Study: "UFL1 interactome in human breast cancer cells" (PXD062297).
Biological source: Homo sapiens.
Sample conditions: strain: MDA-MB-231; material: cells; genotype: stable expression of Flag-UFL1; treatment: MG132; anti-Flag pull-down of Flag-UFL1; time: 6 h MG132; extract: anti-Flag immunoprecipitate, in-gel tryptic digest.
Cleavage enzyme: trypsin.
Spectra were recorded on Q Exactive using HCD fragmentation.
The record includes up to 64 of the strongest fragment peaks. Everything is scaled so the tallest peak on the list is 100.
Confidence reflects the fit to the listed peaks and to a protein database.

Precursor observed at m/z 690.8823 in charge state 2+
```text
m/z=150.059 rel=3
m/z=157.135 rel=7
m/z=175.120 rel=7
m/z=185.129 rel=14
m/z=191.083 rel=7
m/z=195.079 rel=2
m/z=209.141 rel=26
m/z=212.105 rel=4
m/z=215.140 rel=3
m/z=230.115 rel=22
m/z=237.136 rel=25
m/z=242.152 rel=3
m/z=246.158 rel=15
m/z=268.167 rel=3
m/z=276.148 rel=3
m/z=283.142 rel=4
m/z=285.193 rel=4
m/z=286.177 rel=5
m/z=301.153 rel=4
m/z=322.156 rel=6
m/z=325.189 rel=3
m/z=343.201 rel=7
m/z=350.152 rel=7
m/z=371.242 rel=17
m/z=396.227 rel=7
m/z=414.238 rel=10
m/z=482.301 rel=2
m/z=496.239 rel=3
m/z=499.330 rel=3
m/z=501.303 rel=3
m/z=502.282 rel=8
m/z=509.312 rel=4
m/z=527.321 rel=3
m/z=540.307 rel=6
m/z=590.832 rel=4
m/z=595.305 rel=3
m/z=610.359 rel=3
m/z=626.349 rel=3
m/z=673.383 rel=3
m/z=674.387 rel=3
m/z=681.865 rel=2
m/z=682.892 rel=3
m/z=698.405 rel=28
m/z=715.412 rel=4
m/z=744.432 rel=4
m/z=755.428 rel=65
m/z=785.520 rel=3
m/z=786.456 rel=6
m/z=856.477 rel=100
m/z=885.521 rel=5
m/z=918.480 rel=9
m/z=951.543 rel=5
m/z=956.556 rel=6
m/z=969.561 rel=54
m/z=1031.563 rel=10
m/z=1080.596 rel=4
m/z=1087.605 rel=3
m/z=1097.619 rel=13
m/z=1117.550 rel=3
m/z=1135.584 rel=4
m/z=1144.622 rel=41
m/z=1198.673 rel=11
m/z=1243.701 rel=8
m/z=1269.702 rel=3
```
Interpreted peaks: 175.120 [y1 +R]; 246.158 [y2 +A]; 715.412 [y7]; 786.456 [y8 +A]; 885.521 [y9 +V]; 956.556 [y10 +A]; 1087.605 [y11 +M]; 1144.622 [y12 +G]; 1243.701 [y13 +V]; 237.136 [b2 +HV]; 496.239 [b5 +GMA]; 595.305 [b6 +V]; 1135.584 [b12]; 276.148 [b3-H2O]; 209.141 [a2]; 681.865 [p-H2O++]; 242.152 [internal AVA]
Proposed peptide: HVGMAVAGLLADAR, 0.90
Modified residues: none; Elemental formula: C59H101N19O17S; Calculated mass: 1379.7344 Da; Precursor mass error: +11.4 ppm; Explained intensity: 25%; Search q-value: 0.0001; Taxon: Homo sapiens